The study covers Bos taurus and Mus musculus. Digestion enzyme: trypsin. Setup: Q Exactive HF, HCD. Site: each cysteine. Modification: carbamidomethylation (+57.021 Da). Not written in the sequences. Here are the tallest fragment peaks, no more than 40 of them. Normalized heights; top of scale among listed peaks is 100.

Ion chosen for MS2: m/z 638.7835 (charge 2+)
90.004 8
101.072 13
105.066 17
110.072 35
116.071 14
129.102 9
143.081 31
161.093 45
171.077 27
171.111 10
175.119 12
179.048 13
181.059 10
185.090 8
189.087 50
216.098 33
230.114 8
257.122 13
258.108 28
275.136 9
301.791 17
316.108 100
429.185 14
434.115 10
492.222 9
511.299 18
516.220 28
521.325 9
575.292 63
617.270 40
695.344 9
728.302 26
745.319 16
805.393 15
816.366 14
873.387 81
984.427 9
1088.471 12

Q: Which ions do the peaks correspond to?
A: 101.072 -> imm(Q), 110.072 -> imm(H), 161.093 -> a2, 171.077 -> b2-H2O, 179.048 -> y1, 189.087 -> b2, 216.098 -> internal SQ, 230.114 -> internal QT, 257.122 -> internal QGA, 258.108 -> b3-H2O, 316.108 -> y2, 429.185 -> y3, 492.222 -> y9-H2O^2+, 516.220 -> y4, 617.270 -> y5, 728.302 -> y6-NH3, 745.319 -> y6, 816.366 -> y7, 873.387 -> y8, 984.427 -> y9-NH3, 1088.471 -> y10

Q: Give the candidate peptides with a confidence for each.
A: {"STSQGAQTSLHC": "99%"}

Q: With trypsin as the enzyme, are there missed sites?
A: No site was missed.

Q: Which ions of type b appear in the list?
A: b2.

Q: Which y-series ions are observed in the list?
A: y1, y2, y3, y4, y5, y6, y7, y8 and y10.